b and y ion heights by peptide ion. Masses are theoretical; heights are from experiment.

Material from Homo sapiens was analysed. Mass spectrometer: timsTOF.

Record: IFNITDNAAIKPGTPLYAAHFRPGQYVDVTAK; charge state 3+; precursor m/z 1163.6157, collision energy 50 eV
589.3344 (int. 100.0) [b5],
375.2027 (int. 90.4) [b3],
1073.5626 (int. 77.1) [b10],
418.2660 (int. 59.0) [y4],
1144.5947 (int. 10.8) [y21^2+]

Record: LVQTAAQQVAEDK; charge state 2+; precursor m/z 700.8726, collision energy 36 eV
1060.5270 (int. 100.0) [y10],
341.2183 (int. 85.6) [b3],
689.3464 (int. 77.9) [y6],
817.4050 (int. 76.9) [y7],
888.4421 (int. 76.9) [y8],
712.3988 (int. 63.5) [b7],
513.3031 (int. 57.7) [b5],
462.2195 (int. 55.8) [y4],
561.2878 (int. 51.9) [y5],
391.1823 (int. 49.0) [y3],
959.4792 (int. 42.3) [y9],
1188.5854 (int. 28.9) [y11]

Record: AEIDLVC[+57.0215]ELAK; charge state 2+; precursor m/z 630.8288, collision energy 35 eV
947.4866 (int. 100.0) [y8],
429.1980 (int. 38.8) [b4],
719.3756 (int. 38.8) [y6],
460.2766 (int. 28.1) [y4],
314.1711 (int. 27.7) [b3],
218.1499 (int. 25.7) [y2],
641.3505 (int. 24.8) [b6],
832.4597 (int. 23.8) [y7],
801.3811 (int. 21.4) [b7],
620.3073 (int. 19.9) [y5],
1060.5707 (int. 13.6) [y9]

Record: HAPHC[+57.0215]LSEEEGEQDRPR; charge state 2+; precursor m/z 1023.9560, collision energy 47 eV
428.2728 (int. 100.0) [y3],
857.4224 (int. 80.5) [y7],
1061.4469 (int. 48.0) [b9],
1115.5076 (int. 37.7) [y9],
1619.6390 (int. 32.5) [b14]